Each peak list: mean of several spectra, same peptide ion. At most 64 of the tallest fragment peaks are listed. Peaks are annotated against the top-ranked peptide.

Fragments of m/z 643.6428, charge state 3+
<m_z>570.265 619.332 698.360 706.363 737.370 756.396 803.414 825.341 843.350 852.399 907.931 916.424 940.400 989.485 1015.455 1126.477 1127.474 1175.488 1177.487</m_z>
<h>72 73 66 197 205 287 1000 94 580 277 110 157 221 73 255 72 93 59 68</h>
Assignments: y6 at 619.332 | y7 at 706.363 | y8 at 803.414 | y9 at 989.485 | b8 at 843.350 | b9 at 940.400 | b10 at 1126.477 | b8-H2O at 825.341 | b10 13C at 1127.474
Top hit: GHIDFASDPWPSISNSAK 90%
Chemical formula: C86H125N23O28; Backbone bonds with an ion: 5 of 17; Stretches of unproven order: G1-D8, I13-K18

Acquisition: The sample was taken from Zea mays. Fragmentation used: CID.